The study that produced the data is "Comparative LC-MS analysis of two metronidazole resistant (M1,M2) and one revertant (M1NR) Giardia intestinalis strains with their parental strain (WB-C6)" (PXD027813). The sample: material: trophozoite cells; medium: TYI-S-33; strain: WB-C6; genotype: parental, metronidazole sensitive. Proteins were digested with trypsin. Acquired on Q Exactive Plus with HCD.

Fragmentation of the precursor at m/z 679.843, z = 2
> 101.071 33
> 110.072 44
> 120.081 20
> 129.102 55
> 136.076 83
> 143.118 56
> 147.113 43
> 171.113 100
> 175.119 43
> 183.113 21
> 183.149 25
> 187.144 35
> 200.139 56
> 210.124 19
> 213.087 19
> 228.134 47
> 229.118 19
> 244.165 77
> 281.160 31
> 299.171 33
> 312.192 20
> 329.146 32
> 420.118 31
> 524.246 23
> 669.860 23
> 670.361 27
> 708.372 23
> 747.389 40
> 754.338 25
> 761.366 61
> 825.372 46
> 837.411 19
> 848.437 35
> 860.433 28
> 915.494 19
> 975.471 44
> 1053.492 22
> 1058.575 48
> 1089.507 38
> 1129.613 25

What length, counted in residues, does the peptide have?
Number of residues: 13.

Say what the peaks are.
{"147.11": "y1+ +K", "244.17": "y2+ +P", "761.37": "y7+", "860.43": "y8+ +V", "975.47": "y9+ +D", "1089.51": "y10+ +N", "171.11": "b2+ +VA", "129.10": "y1-H2O+", "143.12": "a2+", "329.15": "internal VND"}

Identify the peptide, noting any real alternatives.
1) VAVNDVSSDEVPK (99%)
Likely co-fragmented peptide: QVAPITPDTSVTK (2+, m/z 678.87): b2+ 228.13, b3+ 299.17, y7+ 747.39, y8+ 848.44, y10+ 1058.58, y11+ 1129.61